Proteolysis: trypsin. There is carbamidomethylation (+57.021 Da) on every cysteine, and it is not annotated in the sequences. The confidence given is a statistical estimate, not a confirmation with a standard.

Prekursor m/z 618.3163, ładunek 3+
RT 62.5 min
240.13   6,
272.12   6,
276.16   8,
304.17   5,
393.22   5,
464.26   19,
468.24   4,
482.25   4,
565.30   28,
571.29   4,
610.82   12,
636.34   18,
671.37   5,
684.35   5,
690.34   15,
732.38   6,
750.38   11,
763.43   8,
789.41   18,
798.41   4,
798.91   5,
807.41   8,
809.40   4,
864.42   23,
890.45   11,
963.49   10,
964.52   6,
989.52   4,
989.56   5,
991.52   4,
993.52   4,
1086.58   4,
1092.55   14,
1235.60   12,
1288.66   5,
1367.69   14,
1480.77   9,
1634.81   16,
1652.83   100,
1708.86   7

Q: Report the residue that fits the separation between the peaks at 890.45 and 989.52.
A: The match is valine (V): gap 99.07, residue mass 99.07.

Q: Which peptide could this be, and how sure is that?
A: TVGDLFKEVGGNATAFAR (firm)

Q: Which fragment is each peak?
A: {"393.22": "y3+", "464.26": "y4+", "468.24": "b5-H2O+", "482.25": "y10++", "565.30": "y5+", "610.82": "y12++", "636.34": "y6+", "684.35": "y13++", "732.38": "y7-H2O+", "750.38": "y7+", "789.41": "y8-H2O+", "798.41": "y15++", "798.91": "y15++ M+1", "807.41": "y8+", "864.42": "y9+", "890.45": "b8+", "963.49": "y10+", "989.52": "b9+", "1092.55": "y11+", "1288.66": "b13+", "1367.69": "y13+", "1480.77": "y14+", "1634.81": "y16-H2O+", "1652.83": "y16+"}

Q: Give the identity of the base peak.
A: It is y16+ at m/z 1652.83: the last 16 residues (GDLFKEVGGNATAFAR), charge 1+.

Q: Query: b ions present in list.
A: b8, b9 and b13.

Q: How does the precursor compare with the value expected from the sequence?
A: From the calculated m/z, 618.3232, an error of -11.2 ppm follows.

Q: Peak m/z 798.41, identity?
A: m/z 798.41, ion y15++, the last 15 residues (DLFKEVGGNATAFAR), charge 2+.